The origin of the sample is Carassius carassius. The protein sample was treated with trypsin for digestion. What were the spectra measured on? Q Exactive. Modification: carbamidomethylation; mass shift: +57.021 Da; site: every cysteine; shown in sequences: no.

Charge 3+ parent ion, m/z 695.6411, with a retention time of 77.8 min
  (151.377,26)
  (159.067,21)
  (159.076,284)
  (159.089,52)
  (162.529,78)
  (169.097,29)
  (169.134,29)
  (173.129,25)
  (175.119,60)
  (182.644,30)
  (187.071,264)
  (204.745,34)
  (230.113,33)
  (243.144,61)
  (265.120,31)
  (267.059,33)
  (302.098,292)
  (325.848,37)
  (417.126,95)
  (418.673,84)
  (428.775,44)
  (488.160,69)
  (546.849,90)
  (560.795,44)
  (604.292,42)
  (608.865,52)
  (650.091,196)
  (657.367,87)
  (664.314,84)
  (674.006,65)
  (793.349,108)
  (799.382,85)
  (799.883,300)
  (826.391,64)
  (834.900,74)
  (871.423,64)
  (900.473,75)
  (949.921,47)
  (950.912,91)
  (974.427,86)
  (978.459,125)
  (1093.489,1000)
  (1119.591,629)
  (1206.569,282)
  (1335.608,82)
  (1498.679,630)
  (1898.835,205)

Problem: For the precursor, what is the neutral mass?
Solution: 2083.901 Da, where the mass equals 3 times (m/z − 1.00728).

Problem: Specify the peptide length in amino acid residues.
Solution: Residue count: 18.

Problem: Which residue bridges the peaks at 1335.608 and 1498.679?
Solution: The distance between the peaks is 163.071, which fits the residue mass of tyrosine (Y), 163.063.

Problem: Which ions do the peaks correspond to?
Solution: 175.119 y1 +R; 664.314 y5; 793.349 y6 +E; 978.459 y8 +GK; 1093.489 y9 +N(+0.98); 1206.569 y10 +L; 1335.608 y11 +E; 1498.679 y12 +Y; 799.382 y13(2+) +V; 834.900 y14(2+) +A; 1898.835 y16 +DD; 949.921 y16(2+); 187.071 b2 +DA; 302.098 b3 +D; 417.126 b4 +D; 488.160 b5 +A; 826.391 y14-NH3(2+); 159.076 a2

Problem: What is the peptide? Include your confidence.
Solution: DADDAVYELN(+0.98)GKELCSER
Assignment confidence: very high, 99%